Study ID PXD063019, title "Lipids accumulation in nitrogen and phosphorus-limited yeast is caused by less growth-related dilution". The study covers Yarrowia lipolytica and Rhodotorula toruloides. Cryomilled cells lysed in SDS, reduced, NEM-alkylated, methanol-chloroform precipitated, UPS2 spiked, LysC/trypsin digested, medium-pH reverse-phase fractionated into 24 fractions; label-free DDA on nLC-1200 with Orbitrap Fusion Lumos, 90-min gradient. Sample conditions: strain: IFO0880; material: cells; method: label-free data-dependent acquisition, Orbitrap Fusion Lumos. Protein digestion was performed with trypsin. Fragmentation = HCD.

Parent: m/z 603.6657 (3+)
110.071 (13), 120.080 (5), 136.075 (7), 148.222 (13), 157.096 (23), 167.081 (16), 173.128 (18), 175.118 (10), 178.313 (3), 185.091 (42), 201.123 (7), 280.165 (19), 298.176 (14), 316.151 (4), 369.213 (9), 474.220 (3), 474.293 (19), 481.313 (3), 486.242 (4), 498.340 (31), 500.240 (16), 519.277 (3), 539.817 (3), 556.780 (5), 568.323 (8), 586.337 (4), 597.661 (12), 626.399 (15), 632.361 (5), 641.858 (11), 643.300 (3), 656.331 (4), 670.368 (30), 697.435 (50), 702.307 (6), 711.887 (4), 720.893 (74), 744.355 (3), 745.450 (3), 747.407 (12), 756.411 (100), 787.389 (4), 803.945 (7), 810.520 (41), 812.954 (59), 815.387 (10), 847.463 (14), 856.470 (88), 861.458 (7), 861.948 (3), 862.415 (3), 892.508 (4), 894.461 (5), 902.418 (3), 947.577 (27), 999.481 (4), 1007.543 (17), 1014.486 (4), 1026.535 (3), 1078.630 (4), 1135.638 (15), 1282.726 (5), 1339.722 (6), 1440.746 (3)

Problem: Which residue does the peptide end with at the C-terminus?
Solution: Residue: arginine (R).

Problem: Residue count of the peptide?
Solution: The peptide has 17 residues.

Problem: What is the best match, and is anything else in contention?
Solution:
* PSIATGFGMHLAQPLLR [firm]

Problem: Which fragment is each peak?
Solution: 110.07 (immonium H), 120.08 (immonium F), 157.10 (a2), 167.08 (b2-H2O), 173.13 (internal-SI-CO), 175.12 (y1), 185.09 (b2), 201.12 (internal-SI), 280.17 (b3-H2O), 298.18 (b3), 369.21 (b4), 474.29 (y8 2+), 481.31 (y4-NH3), 498.34 (y4), 500.24 (b10 2+), 539.82 (y9 2+), 556.78 (b11 2+), 568.32 (y10 2+), 597.66 (parent-H2O 3+), 626.40 (y5), 641.86 (y11 2+), 656.33 (b13 2+), 670.37 (y12 2+), 697.44 (y6), 711.89 (y13-H2O 2+), 720.89 (y13 2+), 747.41 (y14-H2O 2+), 756.41 (y14 2+), 803.95 (y15-H2O 2+), 810.52 (y7), 812.95 (y15 2+), 847.46 (y16-H2O 2+), 856.47 (y16 2+), 862.42 (b9), 947.58 (y8), 999.48 (b10), 1078.63 (y9), 1135.64 (y10), 1339.72 (y12)

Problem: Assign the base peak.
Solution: What appears at m/z 756.411 is y14 2+, namely the last 14 residues (ATGFGMHLAQPLLR), charge 2+.

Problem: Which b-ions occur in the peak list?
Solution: b2, b3, b4, b9, b10, b11 and b13.